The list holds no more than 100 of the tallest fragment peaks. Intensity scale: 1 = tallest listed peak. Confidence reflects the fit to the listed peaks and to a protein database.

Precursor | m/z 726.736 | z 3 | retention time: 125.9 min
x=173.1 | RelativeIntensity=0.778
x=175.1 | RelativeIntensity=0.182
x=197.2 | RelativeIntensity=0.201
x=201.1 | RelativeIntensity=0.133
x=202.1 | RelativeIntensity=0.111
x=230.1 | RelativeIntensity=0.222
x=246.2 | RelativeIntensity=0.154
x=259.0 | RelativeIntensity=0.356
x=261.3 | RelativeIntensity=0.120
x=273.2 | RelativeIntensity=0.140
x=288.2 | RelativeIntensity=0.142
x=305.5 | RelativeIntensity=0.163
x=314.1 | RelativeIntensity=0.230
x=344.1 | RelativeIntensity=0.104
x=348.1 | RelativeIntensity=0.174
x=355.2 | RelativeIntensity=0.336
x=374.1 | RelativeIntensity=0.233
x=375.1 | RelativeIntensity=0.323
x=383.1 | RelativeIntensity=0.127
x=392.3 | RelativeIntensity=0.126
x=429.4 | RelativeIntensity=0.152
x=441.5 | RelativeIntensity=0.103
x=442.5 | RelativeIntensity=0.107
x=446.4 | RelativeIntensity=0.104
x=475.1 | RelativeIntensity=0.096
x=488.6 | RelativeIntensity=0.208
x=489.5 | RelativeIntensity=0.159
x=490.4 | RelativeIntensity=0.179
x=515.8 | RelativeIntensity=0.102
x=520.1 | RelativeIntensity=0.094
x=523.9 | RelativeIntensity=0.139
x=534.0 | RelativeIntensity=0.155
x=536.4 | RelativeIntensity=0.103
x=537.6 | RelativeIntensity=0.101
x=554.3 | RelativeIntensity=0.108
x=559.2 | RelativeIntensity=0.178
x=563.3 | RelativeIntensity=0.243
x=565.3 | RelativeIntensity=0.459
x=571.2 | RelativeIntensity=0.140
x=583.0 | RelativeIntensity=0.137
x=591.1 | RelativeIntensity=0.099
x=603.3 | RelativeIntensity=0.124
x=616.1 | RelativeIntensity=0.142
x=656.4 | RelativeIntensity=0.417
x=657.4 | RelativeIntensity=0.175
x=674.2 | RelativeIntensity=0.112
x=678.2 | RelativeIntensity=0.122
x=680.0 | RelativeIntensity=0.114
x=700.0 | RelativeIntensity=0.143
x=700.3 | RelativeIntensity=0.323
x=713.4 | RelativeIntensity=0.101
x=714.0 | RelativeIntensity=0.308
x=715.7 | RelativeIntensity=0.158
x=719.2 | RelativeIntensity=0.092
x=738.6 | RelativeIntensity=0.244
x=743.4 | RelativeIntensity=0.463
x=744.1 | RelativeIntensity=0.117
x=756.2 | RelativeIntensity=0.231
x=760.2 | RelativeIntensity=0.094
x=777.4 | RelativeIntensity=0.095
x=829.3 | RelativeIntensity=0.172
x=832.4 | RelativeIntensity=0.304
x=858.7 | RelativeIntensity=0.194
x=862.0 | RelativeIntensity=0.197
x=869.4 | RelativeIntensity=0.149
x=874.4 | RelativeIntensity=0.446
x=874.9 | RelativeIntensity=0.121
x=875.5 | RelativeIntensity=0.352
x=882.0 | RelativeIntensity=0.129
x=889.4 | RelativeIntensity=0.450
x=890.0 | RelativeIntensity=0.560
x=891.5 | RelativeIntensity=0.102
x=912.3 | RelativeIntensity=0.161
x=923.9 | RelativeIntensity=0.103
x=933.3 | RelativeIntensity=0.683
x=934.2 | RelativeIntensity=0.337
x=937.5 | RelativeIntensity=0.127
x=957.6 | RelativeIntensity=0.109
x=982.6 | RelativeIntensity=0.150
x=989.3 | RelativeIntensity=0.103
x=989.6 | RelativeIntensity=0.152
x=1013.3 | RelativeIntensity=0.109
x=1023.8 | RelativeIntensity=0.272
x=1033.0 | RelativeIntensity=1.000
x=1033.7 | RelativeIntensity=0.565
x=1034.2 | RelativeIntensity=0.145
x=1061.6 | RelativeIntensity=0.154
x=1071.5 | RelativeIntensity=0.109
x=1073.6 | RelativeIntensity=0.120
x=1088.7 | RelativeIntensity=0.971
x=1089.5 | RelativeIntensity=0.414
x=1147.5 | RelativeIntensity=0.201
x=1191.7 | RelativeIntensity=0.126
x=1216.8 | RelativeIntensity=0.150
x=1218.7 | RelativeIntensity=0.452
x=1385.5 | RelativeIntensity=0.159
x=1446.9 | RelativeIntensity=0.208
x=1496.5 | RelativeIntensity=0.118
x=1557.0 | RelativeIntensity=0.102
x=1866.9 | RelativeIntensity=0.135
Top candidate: LSISGNYNLKTLMSPLGITR (firm)
Mods: none | Chemical formula: C96H164N26O29S | Calculated mass: 2177.1878 Da | Matched intensity: 35% | Cleavages seen: 13 of 19 | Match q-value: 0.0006 | From protein: Alpha-1-antitrypsin 1-4 (Serpina1d, Q00897) | Species: Mus musculus | Order not fixed by the main ion series: G5-L9, G17-T19
Assigned peaks: 175.1 = y1+, 446.4 = y4+, 559.2 = y5+, 656.4 = y6+, 743.4 = y7+, 874.4 = y8+, 1088.7 = y10+, 1216.8 = y11+, 890.0 = y16++, 933.3 = y17++, 989.6 = y18++, 1033.0 = y19++, 201.1 = b2+, 314.1 = b3+, 1191.7 = b11+, 554.3 = b6-H2O+, 832.4 = b8-NH3+, 173.1 = a2+, 657.4 = y6+ M+1, 1089.5 = y10+ M+1

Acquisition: Material from Mus musculus was analysed. Digest: trypsin. The fragment scans are low resolution (about ±0.5 m/z).